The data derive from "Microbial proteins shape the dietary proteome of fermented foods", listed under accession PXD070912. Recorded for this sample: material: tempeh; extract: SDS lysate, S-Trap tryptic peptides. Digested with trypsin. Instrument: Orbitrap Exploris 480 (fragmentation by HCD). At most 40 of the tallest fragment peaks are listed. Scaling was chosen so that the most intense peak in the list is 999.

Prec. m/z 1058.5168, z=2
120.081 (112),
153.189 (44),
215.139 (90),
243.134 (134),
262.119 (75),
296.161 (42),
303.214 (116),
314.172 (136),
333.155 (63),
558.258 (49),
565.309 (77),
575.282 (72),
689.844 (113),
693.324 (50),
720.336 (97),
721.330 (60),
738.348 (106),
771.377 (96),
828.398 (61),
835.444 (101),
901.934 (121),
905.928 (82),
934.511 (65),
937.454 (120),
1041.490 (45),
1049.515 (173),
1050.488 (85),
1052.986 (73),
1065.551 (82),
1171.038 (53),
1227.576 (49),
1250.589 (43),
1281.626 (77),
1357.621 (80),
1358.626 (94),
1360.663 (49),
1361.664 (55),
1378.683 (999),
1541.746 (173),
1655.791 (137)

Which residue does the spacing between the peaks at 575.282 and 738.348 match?
Gap: 163.066 | Match: tyrosine (Y) | Residue mass: 163.063

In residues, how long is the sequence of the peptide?
It contains 18 residues.

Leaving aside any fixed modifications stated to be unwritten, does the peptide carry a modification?
The answer is no.

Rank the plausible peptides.
1. ELAFNYPSEMVNGVFDRK	secure, 99%

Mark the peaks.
[(120.081, "imm F"), (215.139, "a2"), (243.134, "b2"), (262.119, "internal FN"), (296.161, "b3-H2O"), (303.214, "y2"), (314.172, "b3"), (333.155, "internal AFN"), (558.258, "b5-NH3"), (565.309, "y4"), (575.282, "b5"), (689.844, "y12++"), (720.336, "b6-H2O"), (738.348, "b6"), (771.377, "y13++"), (828.398, "y14++"), (835.444, "y7"), (901.934, "y15++"), (934.511, "y8"), (937.454, "y16++"), (1049.515, "prec-H2O++"), (1065.551, "y9"), (1281.626, "y11"), (1360.663, "y12-H2O"), (1361.664, "y12-NH3"), (1378.683, "y12"), (1541.746, "y13"), (1655.791, "y14")]

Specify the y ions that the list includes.
y2, y4, y7, y8, y9, y11, y12, y13, y14, y15 and y16.

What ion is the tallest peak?
The peak at m/z 1378.683 is assigned to y12, which represents the last 12 residues (PSEMVNGVFDRK), charge 1+.

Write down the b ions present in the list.
b2, b3, b5 and b6.

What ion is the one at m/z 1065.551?
You are looking at y9 at m/z 1065.551, which corresponds to the last 9 residues (MVNGVFDRK), charge 1+.